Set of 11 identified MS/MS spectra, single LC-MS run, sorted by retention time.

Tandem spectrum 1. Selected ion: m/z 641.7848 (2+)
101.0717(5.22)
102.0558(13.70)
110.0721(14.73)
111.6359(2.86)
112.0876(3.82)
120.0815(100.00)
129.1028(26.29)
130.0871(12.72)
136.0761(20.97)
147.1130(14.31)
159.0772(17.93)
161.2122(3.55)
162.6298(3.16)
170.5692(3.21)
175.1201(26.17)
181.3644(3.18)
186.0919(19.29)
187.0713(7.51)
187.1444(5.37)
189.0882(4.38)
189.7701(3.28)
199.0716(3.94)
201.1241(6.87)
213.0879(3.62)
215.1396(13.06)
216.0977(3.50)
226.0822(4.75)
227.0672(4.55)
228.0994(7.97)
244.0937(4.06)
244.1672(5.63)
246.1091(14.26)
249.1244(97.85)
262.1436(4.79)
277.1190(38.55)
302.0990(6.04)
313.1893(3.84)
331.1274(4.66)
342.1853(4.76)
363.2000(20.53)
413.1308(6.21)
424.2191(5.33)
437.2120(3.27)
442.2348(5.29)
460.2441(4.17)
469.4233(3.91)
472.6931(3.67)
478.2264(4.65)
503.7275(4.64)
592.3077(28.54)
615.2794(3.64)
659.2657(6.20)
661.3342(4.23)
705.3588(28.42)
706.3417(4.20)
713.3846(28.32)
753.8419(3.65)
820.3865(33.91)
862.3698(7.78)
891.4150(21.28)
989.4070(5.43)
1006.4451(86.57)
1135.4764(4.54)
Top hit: FEN(deam)ADLNDTSR (almost certain)
Theoretical neutral mass: 1281.5473 Da
Ions assigned: 175.1201 [y1 +R], 363.2000 [y3 +TS], 478.2264 [y4 +D], 705.3588 [y6 +LN], 820.3865 [y7 +D], 891.4150 [y8 +A], 1006.4451 [y9 +N(deam)], 503.7275 [y9²⁺], 1135.4764 [y10 +E], 277.1190 [b2 +FE], 437.2120 [y8-H2O²⁺], 989.4070 [y9-NH3], 249.1244 [a2], 159.0772 [int N(deam)A-CO], 187.0713 [int N(deam)A], 189.0882 [int TS], 302.0990 [int N(deam)AD], 331.1274 [int NDT], 102.0558 [E immonium], 112.0876 [R-NH3 immonium], 120.0815 [F immonium]

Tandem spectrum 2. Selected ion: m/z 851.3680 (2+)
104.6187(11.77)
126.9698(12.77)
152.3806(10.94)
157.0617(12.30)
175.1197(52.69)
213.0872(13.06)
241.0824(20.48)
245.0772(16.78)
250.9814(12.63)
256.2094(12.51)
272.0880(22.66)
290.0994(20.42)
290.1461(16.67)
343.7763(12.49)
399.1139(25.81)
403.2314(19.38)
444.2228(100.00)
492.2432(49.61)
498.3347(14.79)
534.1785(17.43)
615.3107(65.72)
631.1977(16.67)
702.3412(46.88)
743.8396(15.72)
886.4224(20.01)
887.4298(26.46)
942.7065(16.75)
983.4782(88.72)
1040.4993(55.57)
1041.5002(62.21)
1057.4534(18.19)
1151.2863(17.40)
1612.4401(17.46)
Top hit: SSDEENGPPSSPDLDR (almost certain)
Theoretical neutral mass: 1700.7126 Da
Ions assigned: 175.1197 [y1 +R], 290.1461 [y2 +D], 403.2314 [y3 +L], 615.3107 [y5 +PD], 702.3412 [y6 +S], 886.4224 [y8 +PS], 983.4782 [y9 +P], 492.2432 [y9²⁺], 1040.4993 [y10 +G], 290.0994 [b3 +SSD], 157.0617 [b2-H2O], 272.0880 [b3-H2O], 213.0872 [int PD], 245.0772 [int DE], 1041.5002 [y10 isotope]

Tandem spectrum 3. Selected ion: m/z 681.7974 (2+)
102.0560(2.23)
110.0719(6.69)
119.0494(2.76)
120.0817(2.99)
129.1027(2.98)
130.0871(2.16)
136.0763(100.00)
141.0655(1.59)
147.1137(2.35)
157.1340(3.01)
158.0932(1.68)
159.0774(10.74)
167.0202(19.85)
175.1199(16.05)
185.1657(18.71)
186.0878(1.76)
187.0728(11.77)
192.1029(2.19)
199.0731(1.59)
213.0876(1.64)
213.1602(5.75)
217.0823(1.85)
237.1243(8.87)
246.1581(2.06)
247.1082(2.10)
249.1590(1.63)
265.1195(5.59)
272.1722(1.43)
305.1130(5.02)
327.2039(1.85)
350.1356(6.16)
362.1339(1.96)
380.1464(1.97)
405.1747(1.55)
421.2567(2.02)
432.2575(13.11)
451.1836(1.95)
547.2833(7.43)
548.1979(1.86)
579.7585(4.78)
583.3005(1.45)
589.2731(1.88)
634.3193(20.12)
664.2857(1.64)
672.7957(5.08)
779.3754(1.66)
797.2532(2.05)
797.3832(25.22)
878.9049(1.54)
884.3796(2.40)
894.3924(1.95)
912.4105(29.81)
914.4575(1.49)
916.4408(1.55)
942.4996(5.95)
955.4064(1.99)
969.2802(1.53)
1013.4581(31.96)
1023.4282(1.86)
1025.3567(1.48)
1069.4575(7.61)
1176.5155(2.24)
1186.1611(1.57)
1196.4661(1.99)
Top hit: N(deam)AYTDYSDSVAR (almost certain)
Theoretical neutral mass: 1361.5735 Da
Ions assigned: 175.1199 [y1 +R], 246.1581 [y2 +A], 432.2575 [y4 +SV], 547.2833 [y5 +D], 634.3193 [y6 +S], 797.3832 [y7 +Y], 912.4105 [y8 +D], 1013.4581 [y9 +T], 1176.5155 [y10 +Y], 187.0728 [b2 +N(deam)A], 350.1356 [b3 +Y], 451.1836 [b4 +T], 158.0932 [y1-NH3], 779.3754 [y7-H2O], 894.3924 [y8-H2O], 579.7585 [y10-H2O²⁺], 548.1979 [b5-H2O], 159.0774 [a2], 672.7957 [parent-H2O²⁺], 199.0731 [int TD-H2O], 217.0823 [int TD], 237.1243 [int YT-CO], 247.1082 [int YT-H2O], 265.1195 [int YT], 362.1339 [int YTD-H2O], 380.1464 [int YTD], 136.0763 [Y immonium]

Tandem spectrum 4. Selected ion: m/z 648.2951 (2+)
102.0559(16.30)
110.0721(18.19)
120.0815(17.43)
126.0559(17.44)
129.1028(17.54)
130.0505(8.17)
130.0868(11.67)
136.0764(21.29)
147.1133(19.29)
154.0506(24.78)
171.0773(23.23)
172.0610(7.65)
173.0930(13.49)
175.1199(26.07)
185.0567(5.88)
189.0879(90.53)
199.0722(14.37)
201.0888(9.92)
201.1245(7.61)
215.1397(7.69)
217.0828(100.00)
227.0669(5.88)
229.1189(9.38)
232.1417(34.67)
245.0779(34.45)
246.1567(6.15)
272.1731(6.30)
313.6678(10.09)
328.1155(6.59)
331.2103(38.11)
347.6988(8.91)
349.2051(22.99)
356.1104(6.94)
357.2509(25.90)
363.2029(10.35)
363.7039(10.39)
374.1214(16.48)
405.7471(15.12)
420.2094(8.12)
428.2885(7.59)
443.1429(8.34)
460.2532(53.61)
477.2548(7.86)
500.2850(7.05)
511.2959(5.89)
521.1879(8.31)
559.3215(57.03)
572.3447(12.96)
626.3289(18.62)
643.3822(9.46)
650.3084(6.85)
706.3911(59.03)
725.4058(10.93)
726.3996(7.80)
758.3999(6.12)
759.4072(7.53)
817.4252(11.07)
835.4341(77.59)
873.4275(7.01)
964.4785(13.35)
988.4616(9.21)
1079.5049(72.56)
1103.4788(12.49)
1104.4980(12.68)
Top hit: SEN(deam)EEFVEVGR (almost certain)
Theoretical neutral mass: 1294.5677 Da
Ions assigned: 175.1199 [y1 +R], 232.1417 [y2 +G], 331.2103 [y3 +V], 460.2532 [y4 +E], 559.3215 [y5 +V], 706.3911 [y6 +F], 835.4341 [y7 +E], 964.4785 [y8 +E], 1079.5049 [y9 +N(deam)], 217.0828 [b2 +SE], 817.4252 [y7-H2O], 199.0722 [b2-H2O], 443.1429 [b4-H2O], 189.0879 [a2], 201.1245 [int VE-CO], 227.0669 [int EN(deam)-H2O], 229.1189 [int VE], 245.0779 [int EN(deam)], 356.1104 [int EN(deam)E-H2O], 374.1214 [int EN(deam)E], 521.1879 [int N(deam)EEF], 102.0559 [E immonium], 120.0815 [F immonium]

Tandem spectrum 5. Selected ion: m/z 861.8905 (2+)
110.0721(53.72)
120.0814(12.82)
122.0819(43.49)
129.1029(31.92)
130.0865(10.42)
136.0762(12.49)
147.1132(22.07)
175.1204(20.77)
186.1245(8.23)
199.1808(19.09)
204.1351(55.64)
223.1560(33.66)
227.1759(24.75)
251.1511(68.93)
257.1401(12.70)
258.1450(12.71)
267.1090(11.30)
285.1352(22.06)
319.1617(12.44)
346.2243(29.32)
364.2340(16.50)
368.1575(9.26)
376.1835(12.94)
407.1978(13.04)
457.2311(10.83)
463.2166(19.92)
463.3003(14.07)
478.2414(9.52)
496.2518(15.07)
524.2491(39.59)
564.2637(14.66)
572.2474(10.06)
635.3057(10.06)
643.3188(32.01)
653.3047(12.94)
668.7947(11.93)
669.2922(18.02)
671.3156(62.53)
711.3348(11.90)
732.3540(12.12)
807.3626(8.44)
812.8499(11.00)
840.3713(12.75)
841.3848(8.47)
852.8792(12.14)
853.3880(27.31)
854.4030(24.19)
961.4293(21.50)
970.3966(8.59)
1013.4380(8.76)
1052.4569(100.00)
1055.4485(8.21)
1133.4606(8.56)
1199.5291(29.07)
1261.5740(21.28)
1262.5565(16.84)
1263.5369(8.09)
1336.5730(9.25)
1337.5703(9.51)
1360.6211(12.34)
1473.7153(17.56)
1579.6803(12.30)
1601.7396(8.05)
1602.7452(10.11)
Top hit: VGTEHFPN(deam)EFTSGDGK (almost certain)
Theoretical neutral mass: 1721.7533 Da
Ions assigned: 147.1132 [y1 +K], 204.1351 [y2 +G], 319.1617 [y3 +D], 376.1835 [y4 +G], 463.2166 [y5 +S], 564.2637 [y6 +T], 711.3348 [y7 +F], 840.3713 [y8 +E], 1052.4569 [y10 +PN(deam)], 1199.5291 [y11 +F], 1336.5730 [y12 +H], 668.7947 [y12²⁺], 258.1450 [b3 +VGT], 524.2491 [b5 +EH], 671.3156 [b6 +F], 130.0865 [y1-NH3], 186.1245 [y2-H2O], 653.3047 [b6-H2O], 129.1029 [a2], 496.2518 [a5], 643.3188 [a6], 852.8792 [parent-H2O²⁺], 257.1401 [int HF-CO], 267.1090 [int EH], 285.1352 [int HF], 368.1575 [int TEH], 110.0721 [H immonium], 120.0814 [F immonium], 669.2922 [y12²⁺ isotope], 1337.5703 [y12 isotope]

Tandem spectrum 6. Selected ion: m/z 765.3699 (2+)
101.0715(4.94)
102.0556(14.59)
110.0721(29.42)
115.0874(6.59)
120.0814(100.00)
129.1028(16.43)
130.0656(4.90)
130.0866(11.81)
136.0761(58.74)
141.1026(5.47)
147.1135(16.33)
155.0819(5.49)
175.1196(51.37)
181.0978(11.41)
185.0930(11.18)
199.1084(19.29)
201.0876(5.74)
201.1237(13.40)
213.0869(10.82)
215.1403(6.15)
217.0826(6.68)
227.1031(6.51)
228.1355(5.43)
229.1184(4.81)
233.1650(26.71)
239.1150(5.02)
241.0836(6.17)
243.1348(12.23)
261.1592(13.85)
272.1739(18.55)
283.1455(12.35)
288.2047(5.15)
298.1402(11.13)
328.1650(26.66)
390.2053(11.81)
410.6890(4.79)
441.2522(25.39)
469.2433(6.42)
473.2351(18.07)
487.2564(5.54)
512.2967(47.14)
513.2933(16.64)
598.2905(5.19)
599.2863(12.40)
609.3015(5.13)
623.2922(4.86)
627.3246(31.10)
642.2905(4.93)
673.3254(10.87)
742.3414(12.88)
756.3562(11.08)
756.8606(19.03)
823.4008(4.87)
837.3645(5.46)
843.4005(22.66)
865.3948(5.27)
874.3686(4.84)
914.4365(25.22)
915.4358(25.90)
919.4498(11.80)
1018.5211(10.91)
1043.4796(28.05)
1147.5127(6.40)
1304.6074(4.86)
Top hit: EPFLEATDN(deam)SHLR (almost certain)
Theoretical neutral mass: 1528.7158 Da
Ions assigned: 175.1196 [y1 +R], 288.2047 [y2 +L], 512.2967 [y4 +SH], 627.3246 [y5 +N(deam)], 843.4005 [y7 +TD], 914.4365 [y8 +A], 1043.4796 [y9 +E], 227.1031 [b2 +EP], 487.2564 [b4 +FL], 469.2433 [b4-H2O], 598.2905 [b5-H2O], 102.0556 [a1], 199.1084 [a2], 756.3562 [parent-H2O²⁺], 756.8606 [parent-NH3²⁺], 201.0876 [int EA], 215.1403 [int LE-CO], 217.0826 [int TD], 233.1650 [int FL-CO], 243.1348 [int LE], 261.1592 [int FL], 390.2053 [int FLE], 110.0721 [H immonium], 120.0814 [F immonium], 915.4358 [y8 isotope]

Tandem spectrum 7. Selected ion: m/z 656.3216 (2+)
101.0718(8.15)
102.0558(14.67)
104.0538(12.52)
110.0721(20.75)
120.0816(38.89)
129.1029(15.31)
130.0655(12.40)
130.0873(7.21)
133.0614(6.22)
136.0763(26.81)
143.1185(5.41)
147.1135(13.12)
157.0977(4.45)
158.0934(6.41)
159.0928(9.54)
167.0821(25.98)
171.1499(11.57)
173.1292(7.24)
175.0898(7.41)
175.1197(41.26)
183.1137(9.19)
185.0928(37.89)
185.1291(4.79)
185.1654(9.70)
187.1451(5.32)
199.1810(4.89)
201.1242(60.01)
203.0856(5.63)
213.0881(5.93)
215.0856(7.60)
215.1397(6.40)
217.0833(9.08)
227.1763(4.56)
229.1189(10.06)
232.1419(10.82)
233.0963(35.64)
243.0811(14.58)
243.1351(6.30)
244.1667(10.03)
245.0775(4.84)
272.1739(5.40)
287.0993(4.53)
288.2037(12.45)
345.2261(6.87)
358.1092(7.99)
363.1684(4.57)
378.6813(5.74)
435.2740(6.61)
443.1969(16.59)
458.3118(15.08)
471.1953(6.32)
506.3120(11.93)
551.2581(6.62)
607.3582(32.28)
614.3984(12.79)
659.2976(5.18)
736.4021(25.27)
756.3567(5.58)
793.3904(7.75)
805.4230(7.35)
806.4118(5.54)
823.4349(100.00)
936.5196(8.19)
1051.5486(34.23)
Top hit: EMN(deam)LSETAFIR (almost certain)
Theoretical neutral mass: 1310.6177 Da
Ions assigned: 175.1197 [y1 +R], 288.2037 [y2 +I], 435.2740 [y3 +F], 506.3120 [y4 +A], 607.3582 [y5 +T], 736.4021 [y6 +E], 823.4349 [y7 +S], 936.5196 [y8 +L], 1051.5486 [y9 +N(deam)], 158.0934 [y1-NH3], 805.4230 [y7-H2O], 806.4118 [y7-NH3], 243.0811 [b2-H2O], 358.1092 [b3-H2O], 471.1953 [b4-H2O], 102.0558 [a1], 233.0963 [a2], 173.1292 [int LS-CO], 183.1137 [int LS-H2O], 201.1242 [int LS], 217.0833 [int SE], 229.1189 [int N(deam)L], 104.0538 [M immonium], 120.0816 [F immonium]

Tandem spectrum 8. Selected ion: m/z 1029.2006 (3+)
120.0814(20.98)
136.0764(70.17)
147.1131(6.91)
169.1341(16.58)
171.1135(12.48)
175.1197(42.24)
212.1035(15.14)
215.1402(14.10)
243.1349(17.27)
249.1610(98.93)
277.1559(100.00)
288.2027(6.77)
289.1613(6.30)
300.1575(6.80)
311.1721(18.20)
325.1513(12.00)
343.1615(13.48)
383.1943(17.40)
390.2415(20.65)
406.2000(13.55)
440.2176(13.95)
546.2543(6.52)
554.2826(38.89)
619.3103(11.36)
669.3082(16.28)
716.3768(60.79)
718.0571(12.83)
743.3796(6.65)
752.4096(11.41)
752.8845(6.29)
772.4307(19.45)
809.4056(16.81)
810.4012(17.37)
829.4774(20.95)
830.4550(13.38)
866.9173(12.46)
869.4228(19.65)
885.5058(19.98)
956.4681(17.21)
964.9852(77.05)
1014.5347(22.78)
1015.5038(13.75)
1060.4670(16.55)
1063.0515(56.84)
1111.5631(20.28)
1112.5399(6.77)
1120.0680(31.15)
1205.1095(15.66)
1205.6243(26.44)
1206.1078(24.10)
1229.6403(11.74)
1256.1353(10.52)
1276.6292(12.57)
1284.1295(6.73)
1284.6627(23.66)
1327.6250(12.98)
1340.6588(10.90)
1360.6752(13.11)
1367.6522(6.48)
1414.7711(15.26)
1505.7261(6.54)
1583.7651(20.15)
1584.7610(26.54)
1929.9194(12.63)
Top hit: LYLEGTGINPVPVDLHEQQLSLN(deam)QHNR (highly likely)
Theoretical neutral mass: 3084.5629 Da
Ions assigned: 175.1197 [y1 +R], 289.1613 [y2 +N], 554.2826 [y4 +QH], 669.3082 [y5 +N(deam)], 869.4228 [y7 +SL], 1367.6522 [y11], 809.4056 [y13²⁺ +LH], 866.9173 [y14²⁺ +D], 964.9852 [y16²⁺ +PV], 1014.5347 [y17²⁺ +V], 1063.0515 [y18²⁺ +P], 1120.0680 [y19²⁺ +N], 1205.1095 [y21²⁺ +GI], 1284.1295 [y23²⁺ +GT], 277.1559 [b2 +LY], 390.2415 [b3 +L], 956.4681 [y16-NH3²⁺], 1111.5631 [y19-NH3²⁺], 249.1610 [a2], 171.1135 [int GI], 212.1035 [int NP], 215.1402 [int LE-CO], 243.1349 [int LE], 300.1575 [int LEG], 311.1721 [int NPV], 406.2000 [int YLE], 136.0764 [Y immonium]

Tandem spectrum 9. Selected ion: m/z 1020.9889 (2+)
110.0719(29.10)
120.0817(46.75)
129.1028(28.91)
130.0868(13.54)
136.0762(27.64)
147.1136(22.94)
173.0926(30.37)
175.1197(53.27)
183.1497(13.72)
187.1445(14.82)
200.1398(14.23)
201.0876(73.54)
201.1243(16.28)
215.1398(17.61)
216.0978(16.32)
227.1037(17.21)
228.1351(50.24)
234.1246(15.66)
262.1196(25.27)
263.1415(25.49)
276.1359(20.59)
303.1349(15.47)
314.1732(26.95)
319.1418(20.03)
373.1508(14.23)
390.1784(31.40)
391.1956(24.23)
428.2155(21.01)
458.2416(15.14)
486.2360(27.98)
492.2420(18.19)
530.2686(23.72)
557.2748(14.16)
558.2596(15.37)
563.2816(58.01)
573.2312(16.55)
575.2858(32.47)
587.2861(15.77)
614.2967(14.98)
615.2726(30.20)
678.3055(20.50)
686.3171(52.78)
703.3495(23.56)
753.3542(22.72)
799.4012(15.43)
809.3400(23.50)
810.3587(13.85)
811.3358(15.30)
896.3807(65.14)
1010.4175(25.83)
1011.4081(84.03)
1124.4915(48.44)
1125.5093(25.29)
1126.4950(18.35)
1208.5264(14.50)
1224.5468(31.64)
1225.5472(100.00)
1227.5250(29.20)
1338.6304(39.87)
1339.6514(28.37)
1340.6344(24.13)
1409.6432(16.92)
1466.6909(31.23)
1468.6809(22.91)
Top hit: AELNFGAITLN(deam)SMDATSER (almost certain)
Theoretical neutral mass: 2039.9470 Da
Ions assigned: 175.1197 [y1 +R], 391.1956 [y3 +SE], 492.2420 [y4 +T], 563.2816 [y5 +A], 678.3055 [y6 +D], 809.3400 [y7 +M], 896.3807 [y8 +S], 1011.4081 [y9 +N(deam)], 1124.4915 [y10 +L], 1225.5472 [y11 +T], 1338.6304 [y12 +I], 1409.6432 [y13 +A], 1466.6909 [y14 +G], 201.0876 [b2 +AE], 314.1732 [b3 +L], 428.2155 [b4 +N], 575.2858 [b5 +F], 703.3495 [b7 +GA], 1208.5264 [y11-NH3], 557.2748 [b5-H2O], 558.2596 [b5-NH3], 614.2967 [b6-H2O], 615.2726 [b6-NH3], 686.3171 [b7-NH3], 799.4012 [b8-NH3], 173.0926 [a2], 187.1445 [int IT-CO], 200.1398 [int LN-CO], 215.1398 [int IT], 228.1351 [int LN], 234.1246 [int NF-CO], 262.1196 [int NF], 276.1359 [int FGA], 319.1418 [int NFG], 390.1784 [int NFGA], 120.0817 [F immonium]

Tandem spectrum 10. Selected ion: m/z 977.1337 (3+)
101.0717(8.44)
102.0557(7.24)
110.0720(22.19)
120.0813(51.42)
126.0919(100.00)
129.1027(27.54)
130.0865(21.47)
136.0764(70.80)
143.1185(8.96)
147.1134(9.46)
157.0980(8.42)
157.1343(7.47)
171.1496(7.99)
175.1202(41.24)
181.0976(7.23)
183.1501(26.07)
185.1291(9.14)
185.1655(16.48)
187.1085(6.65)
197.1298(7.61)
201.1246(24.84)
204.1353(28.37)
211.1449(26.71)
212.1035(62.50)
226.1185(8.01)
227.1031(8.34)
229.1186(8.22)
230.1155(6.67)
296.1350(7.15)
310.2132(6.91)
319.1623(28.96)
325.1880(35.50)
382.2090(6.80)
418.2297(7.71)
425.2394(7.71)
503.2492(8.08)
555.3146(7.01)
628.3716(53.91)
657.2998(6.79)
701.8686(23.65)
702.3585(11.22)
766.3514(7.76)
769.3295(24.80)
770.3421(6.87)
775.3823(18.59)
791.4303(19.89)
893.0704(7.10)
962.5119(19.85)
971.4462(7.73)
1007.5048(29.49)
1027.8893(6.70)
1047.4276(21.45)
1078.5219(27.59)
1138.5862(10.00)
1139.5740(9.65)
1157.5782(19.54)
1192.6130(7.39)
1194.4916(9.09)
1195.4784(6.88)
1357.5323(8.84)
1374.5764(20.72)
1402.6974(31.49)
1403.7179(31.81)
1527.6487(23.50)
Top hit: GTHMENVYDFYK(ac)PNLASEYPIVDGK (almost certain)
Theoretical neutral mass: 2928.3640 Da
Ions assigned: 147.1134 [y1 +K], 204.1353 [y2 +G], 319.1623 [y3 +D], 418.2297 [y4 +V], 628.3716 [y6 +PI], 791.4303 [y7 +Y], 1007.5048 [y9 +SE], 1078.5219 [y10 +A], 1402.6974 [y13 +PNL], 701.8686 [y13²⁺], 296.1350 [b3 +GTH], 769.3295 [b7], 1047.4276 [b9 +YD], 1194.4916 [b10 +F], 1357.5323 [b11 +Y], 1527.6487 [b12 +K(ac)], 129.1027 [y1-H2O], 130.0865 [y1-NH3], 187.1085 [y2-NH3], 971.4462 [parent-NH3³⁺], 157.1343 [int LA-CO], 183.1501 [int PI-CO], 185.1291 [int LA], 211.1449 [int PI], 212.1035 [int PN], 310.2132 [int PIV], 325.1880 [int PNL], 382.2090 [int K(ac)PN], 425.2394 [int PIVD], 503.2492 [int EYPI], 102.0557 [E immonium], 110.0720 [H immonium], 120.0813 [F immonium], 126.0919 [K(ac)-NH3 immonium], 136.0764 [Y immonium], 143.1185 [K(ac) immonium]

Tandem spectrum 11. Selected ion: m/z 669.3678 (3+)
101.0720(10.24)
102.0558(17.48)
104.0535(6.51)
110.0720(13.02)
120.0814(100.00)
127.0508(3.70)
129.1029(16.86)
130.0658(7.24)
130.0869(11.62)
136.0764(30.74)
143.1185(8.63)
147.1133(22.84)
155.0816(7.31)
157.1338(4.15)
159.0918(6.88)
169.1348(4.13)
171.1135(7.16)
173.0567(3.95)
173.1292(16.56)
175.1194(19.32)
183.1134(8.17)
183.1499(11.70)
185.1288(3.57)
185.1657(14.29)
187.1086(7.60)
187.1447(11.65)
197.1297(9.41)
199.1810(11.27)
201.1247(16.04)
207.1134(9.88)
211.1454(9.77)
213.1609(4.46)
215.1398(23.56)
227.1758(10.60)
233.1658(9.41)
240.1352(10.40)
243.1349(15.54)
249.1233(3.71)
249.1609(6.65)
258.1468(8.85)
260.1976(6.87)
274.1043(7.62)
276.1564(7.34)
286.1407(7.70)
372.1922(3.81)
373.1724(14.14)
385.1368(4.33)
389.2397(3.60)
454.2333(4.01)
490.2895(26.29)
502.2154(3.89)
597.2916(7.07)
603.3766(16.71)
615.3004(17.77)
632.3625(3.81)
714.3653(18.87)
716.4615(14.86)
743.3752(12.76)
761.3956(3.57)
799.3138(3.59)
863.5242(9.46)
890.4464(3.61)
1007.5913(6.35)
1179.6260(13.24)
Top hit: LESGEVVIGDGSFLITLEK (almost certain)
Theoretical neutral mass: 2005.0619 Da
Ions assigned: 147.1133 [y1 +K], 276.1564 [y2 +E], 389.2397 [y3 +L], 490.2895 [y4 +T], 603.3766 [y5 +I], 716.4615 [y6 +L], 863.5242 [y7 +F], 1007.5913 [y9 +GS], 1179.6260 [y11 +GD], 243.1349 [b2 +LE], 615.3004 [b6], 714.3653 [b7 +V], 129.1029 [y1-H2O], 130.0869 [y1-NH3], 258.1468 [y2-H2O], 130.0658 [y2-NH3²⁺], 597.2916 [b6-H2O], 215.1398 [a2], 143.1185 [int IG-CO], 171.1135 [int IG], 173.0567 [int GD], 185.1657 [int VI-CO], 199.1810 [int LI-CO], 213.1609 [int VI], 227.1758 [int LI], 274.1043 [int ESG], 286.1407 [int GEV], 373.1724 [int SGEV], 102.0558 [E immonium], 120.0814 [F immonium]

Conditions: Sample organism: Homo sapiens. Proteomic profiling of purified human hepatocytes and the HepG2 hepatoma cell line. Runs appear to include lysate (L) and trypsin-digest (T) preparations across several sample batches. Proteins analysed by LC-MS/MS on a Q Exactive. Experimental condition: method: Q Exactive, LC-MS/MS. Enzymatic digestion was performed using trypsin. The experiment used HCD for fragmentation.